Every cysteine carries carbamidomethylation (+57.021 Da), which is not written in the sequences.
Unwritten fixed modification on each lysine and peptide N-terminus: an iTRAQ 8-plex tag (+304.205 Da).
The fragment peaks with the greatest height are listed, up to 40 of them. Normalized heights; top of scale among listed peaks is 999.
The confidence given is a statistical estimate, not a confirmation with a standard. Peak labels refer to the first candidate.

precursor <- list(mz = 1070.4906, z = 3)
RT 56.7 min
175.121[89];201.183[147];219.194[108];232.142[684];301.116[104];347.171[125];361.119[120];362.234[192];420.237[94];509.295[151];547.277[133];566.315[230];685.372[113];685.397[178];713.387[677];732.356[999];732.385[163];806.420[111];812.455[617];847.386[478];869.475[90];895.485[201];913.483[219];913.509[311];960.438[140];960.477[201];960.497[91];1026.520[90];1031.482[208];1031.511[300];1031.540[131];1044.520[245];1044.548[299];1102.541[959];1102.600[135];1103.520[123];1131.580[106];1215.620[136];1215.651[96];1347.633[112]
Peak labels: 175.121 -> y1 +R | 232.142 -> y2 +G | 347.171 -> y3 +D | 547.277 -> y5 +SL | 732.356 -> y7 +GQ | 847.386 -> y8 +D | 960.477 -> y9 +L | 1031.511 -> y10 +A | 1102.541 -> y11 +A | 1215.620 -> y12 +I | 362.234 -> b1 +G | 509.295 -> b2 +F | 566.315 -> b3 +G | 713.387 -> b4 +F | 812.455 -> b5 +V | 913.509 -> b6 +T | 1044.548 -> b7 +M | 1131.580 -> b8 +S | 1347.633 -> b10 +SE | 895.485 -> b6-H2O | 1026.520 -> b7-H2O | 685.397 -> a4
Plausible peptides:
1) GFGFVTMSSETDMNDAIAALDGQSLDGR (confidence 99%)
Intensity explained: 75%; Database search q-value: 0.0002; From protein: RRM domain-containing protein (Ahy_B01g054087, A0A445AT93); Taxon: Arachis hypogaea; Precursor neutral mass: 3208.450 Da

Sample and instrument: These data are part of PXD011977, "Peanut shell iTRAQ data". The analysed material came from Arachis hypogaea. Conditions of this sample: run type: fraction series; material: shell; extract: high-pH reversed-phase peptide fraction; itraq channels: mixed treatment conditions. Protease: trypsin. MS instrument: TripleTOF 5600.